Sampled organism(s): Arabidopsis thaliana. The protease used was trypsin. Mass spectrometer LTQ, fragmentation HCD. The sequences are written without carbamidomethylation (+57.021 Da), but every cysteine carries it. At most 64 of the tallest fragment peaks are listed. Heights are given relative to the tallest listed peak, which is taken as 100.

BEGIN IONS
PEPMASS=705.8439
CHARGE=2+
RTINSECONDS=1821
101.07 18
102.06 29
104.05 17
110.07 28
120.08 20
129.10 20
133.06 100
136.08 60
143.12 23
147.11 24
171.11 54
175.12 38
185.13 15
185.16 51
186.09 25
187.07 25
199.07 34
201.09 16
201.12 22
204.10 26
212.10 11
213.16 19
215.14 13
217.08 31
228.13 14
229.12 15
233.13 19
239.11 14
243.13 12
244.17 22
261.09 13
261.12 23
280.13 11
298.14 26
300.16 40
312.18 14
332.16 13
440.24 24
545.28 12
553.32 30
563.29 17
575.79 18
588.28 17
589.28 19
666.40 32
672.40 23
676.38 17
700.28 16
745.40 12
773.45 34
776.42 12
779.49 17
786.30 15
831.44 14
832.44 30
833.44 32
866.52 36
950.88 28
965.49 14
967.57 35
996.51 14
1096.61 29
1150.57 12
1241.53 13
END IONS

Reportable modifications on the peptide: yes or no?
None to report.

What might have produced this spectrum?
HTGPGILSMANAGAN
Assignment confidence: 0.99
Lower-ranked matches: none close

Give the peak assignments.
133.06 [y1+]; 204.10 [y2+]; 261.12 [y3+]; 332.16 [y4+]; 239.11 [b2+]; 563.29 [b6+]; 676.38 [b7+]; 965.49 [b10+]; 1150.57 [b12+]; 575.79 [b12++]; 186.09 [y2-H2O+]; 187.07 [y2-NH3+]; 545.28 [b6-H2O+]; 745.40 [b8-H2O+]; 212.10 [GPG internal]; 104.05 [imm. M]; 110.07 [imm. H]

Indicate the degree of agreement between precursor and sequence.
The calculated value is m/z 705.8434, and the resulting error is +0.8 ppm.